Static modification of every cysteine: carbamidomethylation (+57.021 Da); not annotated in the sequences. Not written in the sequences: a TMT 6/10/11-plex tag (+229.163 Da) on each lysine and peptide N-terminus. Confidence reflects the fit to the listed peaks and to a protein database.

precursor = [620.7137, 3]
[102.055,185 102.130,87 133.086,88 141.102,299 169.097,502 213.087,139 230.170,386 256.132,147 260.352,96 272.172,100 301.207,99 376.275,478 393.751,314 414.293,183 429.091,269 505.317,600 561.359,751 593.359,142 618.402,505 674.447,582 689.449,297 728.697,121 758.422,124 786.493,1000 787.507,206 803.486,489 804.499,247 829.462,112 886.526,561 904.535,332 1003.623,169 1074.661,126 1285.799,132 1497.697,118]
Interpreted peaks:
imm E	102.06
internal-AP-CO	141.10
internal-AP	169.10
whole tag	230.17
b1	301.21
y1	376.28
y5++	393.75
b2	414.29
y2	505.32
b3	561.36
y3	618.40
b4	674.45
y5	786.49
b5	803.49
b6-H2O	886.53
b6	904.54
Likeliest peptide: ALFLETVAPAIEK, 99%
Elemental formula: C82[13C]8H148N16[15N]2O23
Bonds covered: 10 of 12
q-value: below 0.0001
Stretches of unproven order: V7-A8, P9-A10

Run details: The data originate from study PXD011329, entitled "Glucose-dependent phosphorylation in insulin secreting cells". Species: Rattus norvegicus. Conditions of this sample: strain: INS-1E; material: cell lysate; medium: Krebs-Ringer bicarbonate HEPES buffer; multiplexed conditions: high glucose 16.7 mM and low glucose 2.5 mM at 5, 30 and 60 min. Proteolytic enzyme: trypsin. Acquisition was done on LTQ Orbitrap Elite.